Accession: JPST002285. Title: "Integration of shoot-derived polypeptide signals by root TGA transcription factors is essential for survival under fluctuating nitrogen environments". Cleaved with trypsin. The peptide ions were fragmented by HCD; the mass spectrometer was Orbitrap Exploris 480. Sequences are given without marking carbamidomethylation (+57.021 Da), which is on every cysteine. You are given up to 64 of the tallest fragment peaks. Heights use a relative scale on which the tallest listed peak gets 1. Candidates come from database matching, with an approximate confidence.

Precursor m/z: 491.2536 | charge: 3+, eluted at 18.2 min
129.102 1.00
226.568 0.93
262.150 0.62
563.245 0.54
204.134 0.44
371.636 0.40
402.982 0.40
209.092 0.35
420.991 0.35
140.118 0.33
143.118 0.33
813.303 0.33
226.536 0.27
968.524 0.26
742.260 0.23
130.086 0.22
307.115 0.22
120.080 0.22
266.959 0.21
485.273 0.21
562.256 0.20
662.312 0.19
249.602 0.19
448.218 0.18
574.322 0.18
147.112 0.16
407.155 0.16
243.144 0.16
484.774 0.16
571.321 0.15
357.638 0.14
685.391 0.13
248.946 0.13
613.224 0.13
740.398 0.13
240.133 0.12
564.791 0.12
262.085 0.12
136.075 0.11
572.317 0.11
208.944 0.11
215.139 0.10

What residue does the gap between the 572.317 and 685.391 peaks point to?
A difference of 113.074 is observed; it matches leucine or isoleucine (L/I), residue mass 113.084.

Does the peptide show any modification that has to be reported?
No, none to report.

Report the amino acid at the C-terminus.
Lysine (K)

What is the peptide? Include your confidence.
NKTCPWLRPDGK (confidence 0.99)

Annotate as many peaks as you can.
{"y1": 147.112, "y2": 204.134, "y5": 572.317, "y6": 685.391, "y8": 968.524, "y8(2+)": 484.774, "y9(2+)": 564.791, "b2": 243.144, "y1-H2O": 129.102, "y1-NH3": 130.086}